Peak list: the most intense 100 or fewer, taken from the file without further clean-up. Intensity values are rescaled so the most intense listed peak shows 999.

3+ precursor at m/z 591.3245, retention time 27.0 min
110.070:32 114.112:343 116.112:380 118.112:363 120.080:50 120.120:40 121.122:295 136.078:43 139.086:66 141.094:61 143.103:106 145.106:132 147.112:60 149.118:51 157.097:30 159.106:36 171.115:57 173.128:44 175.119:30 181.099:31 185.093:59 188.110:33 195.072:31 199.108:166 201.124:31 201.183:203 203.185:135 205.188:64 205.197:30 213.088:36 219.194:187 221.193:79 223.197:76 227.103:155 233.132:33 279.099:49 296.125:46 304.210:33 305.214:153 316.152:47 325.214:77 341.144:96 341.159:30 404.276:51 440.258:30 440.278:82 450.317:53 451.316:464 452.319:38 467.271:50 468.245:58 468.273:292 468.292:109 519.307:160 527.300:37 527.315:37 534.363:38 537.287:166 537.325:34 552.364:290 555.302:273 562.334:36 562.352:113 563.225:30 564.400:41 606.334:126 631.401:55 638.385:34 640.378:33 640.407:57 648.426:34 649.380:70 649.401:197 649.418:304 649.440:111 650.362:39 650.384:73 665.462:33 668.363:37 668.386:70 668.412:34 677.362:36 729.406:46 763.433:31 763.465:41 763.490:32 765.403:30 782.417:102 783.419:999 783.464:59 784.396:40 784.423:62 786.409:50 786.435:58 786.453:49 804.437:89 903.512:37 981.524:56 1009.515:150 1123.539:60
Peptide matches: {"(itraq8)-YSLDPENPTK(itraq8)": "firm"}
Mods: an iTRAQ 8-plex tag on the N-terminus and an iTRAQ 8-plex tag on K10 | Formula: C65[13C]14H126N18[15N]2O25 | Precursor error: -5.4 ppm | Intensity explained: 59% | Precursor neutral mass: 1770.952 Da | Residues the ladder does not order: P5-E6
Peak annotations: y1 = 451.316, y2 = 552.364, y3 = 649.418, y3++ = 325.214, y4 = 763.465, b1 = 468.273, b2 = 555.302, b3 = 668.386, b4 = 783.419, b6 = 1009.515, b7 = 1123.539, y2-H2O = 534.363, y3-H2O = 631.401, b2-H2O = 537.287, b3-H2O = 650.384, b4-H2O = 765.403, a1 = 440.278, a2 = 527.315, a3 = 640.407, internal SL-CO = 173.128, internal DP-CO = 185.093, internal PT = 199.108, internal SL = 201.124, internal DP = 213.088, internal PE = 227.103, internal PEN = 341.144, Y immonium = 136.078, whole tag = 305.214, reporter ion = 114.112, reporter ion = 116.112, reporter ion = 118.112, reporter ion = 120.120, reporter ion = 121.122, y1 iso1 = 452.319, b4 iso1 = 784.423

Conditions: Biological source: Felis catus. Experimental condition: time: 7 days post-infection. Proteolysis: trypsin. The measurements were made on TripleTOF 5600.